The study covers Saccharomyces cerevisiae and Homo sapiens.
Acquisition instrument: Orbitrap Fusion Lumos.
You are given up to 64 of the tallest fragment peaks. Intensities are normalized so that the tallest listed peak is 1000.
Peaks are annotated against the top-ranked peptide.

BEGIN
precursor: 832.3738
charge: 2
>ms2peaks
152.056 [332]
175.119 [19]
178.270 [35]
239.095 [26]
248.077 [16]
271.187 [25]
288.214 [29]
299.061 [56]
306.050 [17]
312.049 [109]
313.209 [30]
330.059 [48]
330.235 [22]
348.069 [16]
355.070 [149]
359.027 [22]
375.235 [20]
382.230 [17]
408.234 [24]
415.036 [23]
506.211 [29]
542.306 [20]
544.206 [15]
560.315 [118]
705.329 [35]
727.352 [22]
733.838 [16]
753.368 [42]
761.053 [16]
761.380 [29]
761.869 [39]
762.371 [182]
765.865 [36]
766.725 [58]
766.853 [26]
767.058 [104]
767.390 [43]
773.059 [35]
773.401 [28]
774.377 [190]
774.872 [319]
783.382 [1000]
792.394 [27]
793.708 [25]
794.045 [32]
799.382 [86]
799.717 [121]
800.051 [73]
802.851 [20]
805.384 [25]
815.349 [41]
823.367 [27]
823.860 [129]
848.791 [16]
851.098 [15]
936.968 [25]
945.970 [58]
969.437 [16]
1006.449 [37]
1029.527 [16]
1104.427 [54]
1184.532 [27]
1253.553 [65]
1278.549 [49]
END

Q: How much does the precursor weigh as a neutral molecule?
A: The expression (m/z − 1.00728) × 2 evaluates to 1662.733 Da.

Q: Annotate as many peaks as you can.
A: y1 +R 175.119, y5 560.315, y8 +YMD 969.437, y10 +TN 1184.532, b2 +RR 313.209, b8 1104.427, y5-18 542.306, y11-98 1253.553, y12-98(2+) 705.329, b3-98 382.230, b8-98 1006.449, b8-17(2+) 544.206, precursor-98(2+) 783.382, precursor-18(2+) 823.367, precursor-17(2+) 823.860

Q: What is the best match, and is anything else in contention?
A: RRS[Phospho]TNYMDALNSR
Probability: 95%
Could also be: n/a